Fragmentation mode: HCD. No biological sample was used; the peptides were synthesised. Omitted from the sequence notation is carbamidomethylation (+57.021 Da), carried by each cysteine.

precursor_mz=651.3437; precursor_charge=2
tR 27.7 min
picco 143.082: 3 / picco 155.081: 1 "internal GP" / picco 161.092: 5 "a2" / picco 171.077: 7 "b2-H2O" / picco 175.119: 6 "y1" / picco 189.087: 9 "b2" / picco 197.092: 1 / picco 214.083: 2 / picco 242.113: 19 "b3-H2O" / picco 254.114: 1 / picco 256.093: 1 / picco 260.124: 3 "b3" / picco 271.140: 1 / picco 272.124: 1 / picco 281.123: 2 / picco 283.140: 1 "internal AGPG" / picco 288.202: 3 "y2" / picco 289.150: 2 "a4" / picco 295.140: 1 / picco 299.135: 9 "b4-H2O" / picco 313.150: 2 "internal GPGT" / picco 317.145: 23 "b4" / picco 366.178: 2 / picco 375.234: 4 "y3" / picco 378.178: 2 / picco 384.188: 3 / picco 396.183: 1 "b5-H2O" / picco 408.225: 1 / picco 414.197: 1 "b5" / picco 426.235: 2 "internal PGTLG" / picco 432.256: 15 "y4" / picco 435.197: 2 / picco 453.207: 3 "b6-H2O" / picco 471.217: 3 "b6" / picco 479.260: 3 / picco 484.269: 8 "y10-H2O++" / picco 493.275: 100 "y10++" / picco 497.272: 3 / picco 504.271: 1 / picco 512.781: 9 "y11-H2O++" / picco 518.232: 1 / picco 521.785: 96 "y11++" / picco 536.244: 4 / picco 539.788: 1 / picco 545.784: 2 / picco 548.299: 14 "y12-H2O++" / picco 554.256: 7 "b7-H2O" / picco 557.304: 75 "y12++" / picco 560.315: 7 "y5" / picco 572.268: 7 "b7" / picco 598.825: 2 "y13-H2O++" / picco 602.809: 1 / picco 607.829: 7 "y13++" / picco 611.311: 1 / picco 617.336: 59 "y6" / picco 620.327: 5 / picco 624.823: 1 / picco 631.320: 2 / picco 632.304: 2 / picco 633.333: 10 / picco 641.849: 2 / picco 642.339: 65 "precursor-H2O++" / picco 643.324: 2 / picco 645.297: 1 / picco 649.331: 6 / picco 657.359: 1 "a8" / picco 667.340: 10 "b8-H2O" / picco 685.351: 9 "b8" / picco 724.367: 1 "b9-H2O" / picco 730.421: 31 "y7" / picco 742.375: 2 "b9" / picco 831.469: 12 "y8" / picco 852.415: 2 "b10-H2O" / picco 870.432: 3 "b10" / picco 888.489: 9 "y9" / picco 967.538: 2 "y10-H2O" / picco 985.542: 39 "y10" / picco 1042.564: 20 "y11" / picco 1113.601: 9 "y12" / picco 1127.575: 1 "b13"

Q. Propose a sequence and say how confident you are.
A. STAGPGTLGQGSLR [near certain]

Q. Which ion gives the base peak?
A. The identity of the m/z 493.275 peak is y10++: the last 10 residues (PGTLGQGSLR), charge 2+.

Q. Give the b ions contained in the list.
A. b2, b3, b4, b5, b6, b7, b8, b9, b10 and b13.

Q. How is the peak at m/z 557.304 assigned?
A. m/z 557.304 is identified as y12++, representing the last 12 residues (AGPGTLGQGSLR), charge 2+.

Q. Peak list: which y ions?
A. y1, y2, y3, y4, y5, y6, y7, y8, y9, y10, y11, y12 and y13.